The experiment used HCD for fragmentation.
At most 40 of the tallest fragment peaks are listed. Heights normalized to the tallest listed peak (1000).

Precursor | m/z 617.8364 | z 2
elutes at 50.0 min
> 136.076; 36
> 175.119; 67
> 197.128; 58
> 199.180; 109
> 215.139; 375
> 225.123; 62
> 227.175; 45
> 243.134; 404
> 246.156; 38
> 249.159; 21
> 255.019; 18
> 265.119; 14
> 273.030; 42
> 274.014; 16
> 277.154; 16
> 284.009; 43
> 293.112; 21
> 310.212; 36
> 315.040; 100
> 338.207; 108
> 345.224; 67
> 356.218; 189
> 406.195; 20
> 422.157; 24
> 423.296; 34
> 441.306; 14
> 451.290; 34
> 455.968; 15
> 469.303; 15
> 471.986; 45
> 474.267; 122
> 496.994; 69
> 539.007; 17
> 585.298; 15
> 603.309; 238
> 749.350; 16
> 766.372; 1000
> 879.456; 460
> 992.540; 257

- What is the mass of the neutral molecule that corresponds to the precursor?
  The value is 1233.658 Da, the product of (m/z − 1.00728) and 2.

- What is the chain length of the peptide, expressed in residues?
  It has 10 residues.

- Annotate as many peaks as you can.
  175.12,y1 +R
246.16,y2 +A
345.22,y3 +V
474.27,y4 +E
603.31,y5 +E
766.37,y6 +Y
879.46,y7 +I
992.54,y8 +L
243.13,b2 +EL
356.22,b3 +L
469.30,b4 +I
585.30,y5-H2O
749.35,y6-NH3
225.12,b2-H2O
338.21,b3-H2O
451.29,b4-H2O
215.14,a2
441.31,a4
199.18,int LL-CO
227.18,int LL
249.16,int IY-CO
265.12,int YE-CO
277.15,int IY
293.11,int YE
406.20,int IYE
422.16,int YEE
136.08,imm(Y)

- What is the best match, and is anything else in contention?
  ELLIYEEVAR - almost certain

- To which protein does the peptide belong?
  MAGUK p55 subfamily member 2 (MPP2, Q14168), residues 359 to 368.

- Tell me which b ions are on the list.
  b2, b3 and b4.

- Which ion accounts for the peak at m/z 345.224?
  The annotation at m/z 345.224 is y3, which stands for the last 3 residues (VAR), charge 1+.

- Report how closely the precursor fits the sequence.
  Taking 617.8375 as the calculated m/z, the error equals -1.8 ppm.